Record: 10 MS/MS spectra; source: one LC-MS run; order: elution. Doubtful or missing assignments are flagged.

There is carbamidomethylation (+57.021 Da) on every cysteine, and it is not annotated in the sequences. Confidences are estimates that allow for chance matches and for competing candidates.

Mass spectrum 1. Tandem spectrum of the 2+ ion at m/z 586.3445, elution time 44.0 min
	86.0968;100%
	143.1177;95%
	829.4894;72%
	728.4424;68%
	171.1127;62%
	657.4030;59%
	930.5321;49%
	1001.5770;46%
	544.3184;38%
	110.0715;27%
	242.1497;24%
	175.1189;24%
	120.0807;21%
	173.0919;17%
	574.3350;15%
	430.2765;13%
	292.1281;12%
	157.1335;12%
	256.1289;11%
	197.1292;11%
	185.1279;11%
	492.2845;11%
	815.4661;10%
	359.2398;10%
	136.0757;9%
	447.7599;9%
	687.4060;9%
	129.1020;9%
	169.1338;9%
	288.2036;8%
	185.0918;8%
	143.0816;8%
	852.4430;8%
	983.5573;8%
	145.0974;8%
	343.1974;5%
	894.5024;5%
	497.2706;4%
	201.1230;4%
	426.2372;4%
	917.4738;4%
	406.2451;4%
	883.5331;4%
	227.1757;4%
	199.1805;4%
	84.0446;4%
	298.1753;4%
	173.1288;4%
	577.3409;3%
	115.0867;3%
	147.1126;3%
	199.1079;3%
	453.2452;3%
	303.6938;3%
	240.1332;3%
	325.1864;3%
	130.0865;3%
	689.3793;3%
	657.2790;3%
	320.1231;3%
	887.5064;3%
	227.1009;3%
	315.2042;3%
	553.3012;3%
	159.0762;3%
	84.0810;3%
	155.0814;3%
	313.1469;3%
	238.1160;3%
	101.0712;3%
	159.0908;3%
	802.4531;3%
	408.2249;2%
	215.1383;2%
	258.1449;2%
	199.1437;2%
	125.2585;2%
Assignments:
Imm-L/I	86.10
internal AA-CO	115.09
internal AA	143.08
a2	143.12
internal AT-CO	145.10
internal AT-H2O	155.08
internal IA-CO	157.13
b2	171.11
internal AT	173.09
y1	175.12
internal IA	185.13
b3	242.15
y2	288.20
a4	315.20
b4-H2O	325.19
b4	343.20
y3	359.24
y8-H2O++	406.25
b5-H2O	426.24
y4	430.28
y10-H2O++	492.28
b6-H2O	497.27
y5	544.32
precursor-H2O++	577.34
y6	657.40
y7	728.44
y8	829.49
y9	930.53
y10-H2O	983.56
y10	1001.58
Candidates:
1) GIATTALNAALR (0.99)

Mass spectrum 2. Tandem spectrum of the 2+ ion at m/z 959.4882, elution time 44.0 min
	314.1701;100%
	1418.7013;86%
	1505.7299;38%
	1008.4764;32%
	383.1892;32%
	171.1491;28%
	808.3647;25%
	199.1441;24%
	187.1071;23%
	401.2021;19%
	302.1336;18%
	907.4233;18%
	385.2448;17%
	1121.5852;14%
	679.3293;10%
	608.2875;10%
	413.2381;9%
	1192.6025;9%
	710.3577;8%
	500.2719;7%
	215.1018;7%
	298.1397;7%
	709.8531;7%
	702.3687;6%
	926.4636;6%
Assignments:
a2	171.15
internal VS	187.11
b2	199.14
internal VD	215.10
internal PEA	298.14
internal DVS	302.13
b3	314.17
a4	385.24
internal VDVS	401.20
b4	413.24
b5	500.27
y6	608.29
y7	679.33
y14++	709.85
y14++ isotope	710.36
y8	808.36
y9	907.42
y10	1008.48
y12	1192.60
y14	1418.70
y15	1505.73
Candidates:
1) VVDVSPEALTVEATGTSDK (0.99)

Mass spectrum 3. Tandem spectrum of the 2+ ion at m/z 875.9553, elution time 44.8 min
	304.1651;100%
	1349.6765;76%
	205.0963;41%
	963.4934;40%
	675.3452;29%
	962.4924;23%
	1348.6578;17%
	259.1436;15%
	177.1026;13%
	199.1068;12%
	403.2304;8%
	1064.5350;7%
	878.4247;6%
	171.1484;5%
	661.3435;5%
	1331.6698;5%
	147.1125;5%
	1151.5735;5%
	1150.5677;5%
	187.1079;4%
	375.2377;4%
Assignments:
y1	147.11
a2	177.10
internal PT	199.11
b2	205.10
b3	304.17
a4	375.24
b4	403.23
y6	661.34
y9	962.49
y11	1150.57
y11 isotope	1151.57
y13	1348.66
Candidates:
1) GFVVPTSTPGFTANEVK (0.90)

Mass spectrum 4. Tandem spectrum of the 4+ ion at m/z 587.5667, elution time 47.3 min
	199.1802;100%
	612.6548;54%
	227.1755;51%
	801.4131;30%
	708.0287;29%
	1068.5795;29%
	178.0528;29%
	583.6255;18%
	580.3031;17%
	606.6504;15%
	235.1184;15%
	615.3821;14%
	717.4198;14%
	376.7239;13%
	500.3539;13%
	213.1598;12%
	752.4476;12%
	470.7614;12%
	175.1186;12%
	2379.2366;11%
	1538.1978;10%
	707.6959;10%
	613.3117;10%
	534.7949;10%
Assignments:
y1	175.12
a2	199.18
internal LV	213.16
b2	227.18
internal PH	235.12
y6++	376.72
y8++	470.76
y4	500.35
y10++	534.79
y16+++	580.30
y17+++	612.65
y5	615.38
y20+++	707.70
y6	752.45
y15++	801.41
y10	1068.58
Candidates:
1) LLLGDPHGEYALGASTHDLVLR (0.90)

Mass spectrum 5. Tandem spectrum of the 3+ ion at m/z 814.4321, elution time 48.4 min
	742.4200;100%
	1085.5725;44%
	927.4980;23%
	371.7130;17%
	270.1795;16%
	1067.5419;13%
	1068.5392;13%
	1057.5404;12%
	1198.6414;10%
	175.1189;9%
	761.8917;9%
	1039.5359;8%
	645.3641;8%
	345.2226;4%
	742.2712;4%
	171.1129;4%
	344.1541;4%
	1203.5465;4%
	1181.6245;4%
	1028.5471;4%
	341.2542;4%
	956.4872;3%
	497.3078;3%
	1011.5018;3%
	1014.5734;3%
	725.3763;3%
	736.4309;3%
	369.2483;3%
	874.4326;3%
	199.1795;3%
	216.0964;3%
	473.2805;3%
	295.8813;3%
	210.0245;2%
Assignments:
b2	171.11
y1	175.12
internal TN	216.10
b3	270.18
a4	341.25
internal GTNA	344.15
y3	345.22
b4	369.25
y7++	371.71
y4	473.28
b5	497.31
y6	645.36
b8-H2O	736.43
y7	742.42
y9	927.50
b10	956.49
y10	1028.55
b11-H2O	1039.54
b11	1057.54
y11-H2O	1067.54
y11-NH3	1068.54
y11	1085.57
y12-NH3	1181.62
y12	1198.64
Candidates:
1) IGVVQGTVSDTWLGTNAPTAQAVR (0.99)

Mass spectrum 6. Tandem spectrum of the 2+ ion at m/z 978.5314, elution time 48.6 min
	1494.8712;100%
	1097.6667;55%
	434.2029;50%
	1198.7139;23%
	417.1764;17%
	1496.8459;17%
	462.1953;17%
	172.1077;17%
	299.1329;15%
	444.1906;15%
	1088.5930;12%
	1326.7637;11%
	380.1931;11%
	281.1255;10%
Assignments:
b4-H2O	281.13
b4	299.13
a5	434.20
b5-H2O	444.19
b5	462.20
y10	1097.67
y11	1198.71
y13	1326.76
y15	1494.87
Candidates:
1) SGPGYPAGATPALTLTIVNR (0.90)

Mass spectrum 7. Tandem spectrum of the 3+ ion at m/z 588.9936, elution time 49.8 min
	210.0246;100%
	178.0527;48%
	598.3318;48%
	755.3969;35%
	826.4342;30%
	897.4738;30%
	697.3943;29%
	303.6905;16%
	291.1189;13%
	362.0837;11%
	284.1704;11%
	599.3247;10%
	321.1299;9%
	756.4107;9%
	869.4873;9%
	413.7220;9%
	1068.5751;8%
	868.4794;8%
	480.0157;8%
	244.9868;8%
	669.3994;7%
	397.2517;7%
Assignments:
y2	284.17
y3	397.25
b8++	413.72
b6	598.33
a7	669.40
b7	697.39
y6	755.40
b8	826.43
y7	868.48
b9	897.47
y9	1068.58
Candidates:
1) RGIEAAVEAITEQLHK (0.90)

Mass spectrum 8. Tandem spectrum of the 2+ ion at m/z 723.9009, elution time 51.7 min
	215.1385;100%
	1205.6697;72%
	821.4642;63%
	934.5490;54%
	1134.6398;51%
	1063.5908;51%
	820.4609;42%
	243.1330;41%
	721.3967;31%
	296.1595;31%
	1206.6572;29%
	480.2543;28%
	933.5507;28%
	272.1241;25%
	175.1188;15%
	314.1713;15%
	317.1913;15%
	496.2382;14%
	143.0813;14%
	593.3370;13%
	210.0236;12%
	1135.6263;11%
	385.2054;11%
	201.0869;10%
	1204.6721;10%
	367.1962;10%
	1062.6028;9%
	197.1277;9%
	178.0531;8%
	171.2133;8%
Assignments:
internal AA	143.08
y1	175.12
internal AE	201.09
a2	215.14
b2	243.13
internal AAE	272.12
b3-H2O	296.16
b3	314.17
y3	317.19
b4-H2O	367.20
b4	385.21
y4	480.25
b5-H2O	496.24
y5	593.34
y6	721.40
y7	820.46
y8	933.55
y9	1062.60
y11	1204.67
Candidates:
1) EIAAELVQLYAAR (0.99)

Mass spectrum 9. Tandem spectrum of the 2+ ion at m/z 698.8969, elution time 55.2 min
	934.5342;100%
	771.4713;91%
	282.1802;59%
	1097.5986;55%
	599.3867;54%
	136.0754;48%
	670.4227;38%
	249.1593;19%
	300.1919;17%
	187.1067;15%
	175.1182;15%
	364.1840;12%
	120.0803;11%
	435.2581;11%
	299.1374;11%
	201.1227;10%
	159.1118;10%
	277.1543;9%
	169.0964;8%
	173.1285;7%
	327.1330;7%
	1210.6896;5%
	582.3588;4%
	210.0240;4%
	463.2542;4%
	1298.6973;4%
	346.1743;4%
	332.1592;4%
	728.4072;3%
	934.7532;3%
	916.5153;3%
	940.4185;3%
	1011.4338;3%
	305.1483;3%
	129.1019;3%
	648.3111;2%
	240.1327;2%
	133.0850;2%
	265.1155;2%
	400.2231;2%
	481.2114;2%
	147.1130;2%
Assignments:
Imm-Y	136.08
a2	159.11
b2-H2O	169.10
internal SL-CO	173.13
y1	175.12
b2	187.11
internal SL	201.12
internal LY-CO	249.16
internal YT	265.12
internal LY	277.15
b3-H2O	282.18
internal YY-CO	299.14
b3	300.19
internal YY	327.13
internal SLY-H2O	346.17
internal SLY	364.18
a4	435.26
b4	463.25
y5-NH3	582.36
y5	599.39
y6	670.42
y7	771.47
y8-H2O	916.52
y8	934.53
y9	1097.60
y10	1210.69
Candidates:
1) VSLYYTAPTLIR (0.99)

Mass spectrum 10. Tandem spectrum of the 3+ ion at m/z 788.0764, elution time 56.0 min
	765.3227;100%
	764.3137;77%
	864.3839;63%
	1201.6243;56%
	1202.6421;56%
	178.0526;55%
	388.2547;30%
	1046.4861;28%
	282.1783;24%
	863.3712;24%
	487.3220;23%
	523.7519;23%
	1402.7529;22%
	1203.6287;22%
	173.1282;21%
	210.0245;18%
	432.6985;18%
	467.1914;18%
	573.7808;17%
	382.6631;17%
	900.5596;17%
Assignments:
b7++	382.66
y3	388.25
b4	467.19
y4	487.32
b7	764.31
Candidates:
1) HDVDPAEVVTVGDEVEALVLQK (0.60)

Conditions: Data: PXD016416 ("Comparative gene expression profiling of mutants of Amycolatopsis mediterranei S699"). Sample organism: Amycolatopsis mediterranei S699. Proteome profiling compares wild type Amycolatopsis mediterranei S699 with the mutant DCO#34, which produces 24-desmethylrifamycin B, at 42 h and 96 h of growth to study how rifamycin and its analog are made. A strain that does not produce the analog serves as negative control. Sample details: material: cells. Digested with trypsin. Recorded on Q Exactive.